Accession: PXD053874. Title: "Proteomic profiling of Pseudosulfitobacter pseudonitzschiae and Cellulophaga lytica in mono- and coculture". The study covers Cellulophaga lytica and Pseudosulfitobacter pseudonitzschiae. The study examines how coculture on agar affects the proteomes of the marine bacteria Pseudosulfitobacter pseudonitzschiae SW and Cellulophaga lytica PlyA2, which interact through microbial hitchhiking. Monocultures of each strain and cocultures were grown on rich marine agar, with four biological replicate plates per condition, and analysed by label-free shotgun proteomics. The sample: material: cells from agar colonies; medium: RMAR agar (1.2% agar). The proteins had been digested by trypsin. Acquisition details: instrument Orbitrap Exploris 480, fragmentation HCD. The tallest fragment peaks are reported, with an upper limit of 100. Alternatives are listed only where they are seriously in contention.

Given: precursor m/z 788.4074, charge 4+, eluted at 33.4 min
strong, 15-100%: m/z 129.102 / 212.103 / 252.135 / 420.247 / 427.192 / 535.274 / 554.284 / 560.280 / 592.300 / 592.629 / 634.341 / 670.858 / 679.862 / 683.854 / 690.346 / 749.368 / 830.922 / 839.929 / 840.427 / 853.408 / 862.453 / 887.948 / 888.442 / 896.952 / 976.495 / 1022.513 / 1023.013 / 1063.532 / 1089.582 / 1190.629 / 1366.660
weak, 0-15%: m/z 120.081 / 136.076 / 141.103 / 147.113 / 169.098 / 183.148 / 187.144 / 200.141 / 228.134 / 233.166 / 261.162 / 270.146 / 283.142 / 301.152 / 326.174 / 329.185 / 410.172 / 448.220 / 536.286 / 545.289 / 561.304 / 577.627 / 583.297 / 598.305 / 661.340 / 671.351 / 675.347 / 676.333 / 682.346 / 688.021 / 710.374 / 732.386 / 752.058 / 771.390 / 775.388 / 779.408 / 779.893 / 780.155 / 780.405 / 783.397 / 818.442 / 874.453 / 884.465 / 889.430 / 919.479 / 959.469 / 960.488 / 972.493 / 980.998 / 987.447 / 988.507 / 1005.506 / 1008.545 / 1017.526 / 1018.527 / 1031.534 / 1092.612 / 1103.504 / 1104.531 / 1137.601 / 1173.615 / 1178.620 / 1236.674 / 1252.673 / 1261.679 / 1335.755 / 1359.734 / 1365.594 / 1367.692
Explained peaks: y(1) at 147.113 | y(4) at 420.247 | y(5) at 535.274 | y(6) at 634.341 | y(7) at 749.368 | y(8) at 862.453 | y(9) at 976.495 | y(10)^2 at 545.289 | y(11) at 1190.629 | y(12) at 1261.679 | y(13)^2 at 679.862 | b(3) at 301.152 | b(4) at 448.220 | b(5) at 561.304 | b(6) at 690.346 | b(7) at 818.442 | b(10) at 1089.582 | b(11) at 1252.673 | b(12)^2 at 683.854 | b(13)^2 at 732.386 | b(15)^2 at 839.929 | b(15)^3 at 560.280 | b(16)^2 at 896.952 | b(16)^3 at 598.305 | b(18)^2 at 980.998 | b(19)^2 at 1031.534 | b(19)^3 at 688.021 | y(1)-H2O at 129.102 | y(9)-NH3 at 959.469 | y(11)-NH3 at 1173.615 | y(13)-H2O^2 at 670.858 | y(13)-NH3^2 at 671.351 | b(3)-H2O at 283.142 | b(12)-NH3^2 at 675.347 | b(14)-H2O^2 at 780.405 | b(15)-H2O^2 at 830.922 | b(16)-H2O^2 at 887.948 | b(16)-NH3^2 at 888.442 | b(18)-NH3^2 at 972.493 | b(19)-H2O^2 at 1022.513 | b(19)-NH3^2 at 1023.013 | internal PA-CO at 141.103 | internal PA at 169.098 | internal IN-CO at 200.141 | internal NP at 212.103 | internal IN at 228.134 | internal FL-CO at 233.166 | internal PAT-H2O at 252.135 | internal FL at 261.162 | internal PAT at 270.146 | internal TIN at 329.185 | internal NPNT at 427.192 | immonium F at 120.081 | immonium Y at 136.076 | b(15)^2 M+1 at 840.427
Leading candidate: DGKFLEKLGTYNPNTNPATINLDVDSSVK
P(correct): 99%
Monoisotopic mass: 3149.5881 Da | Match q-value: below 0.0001 | Protein's organism: Cellulophaga lytica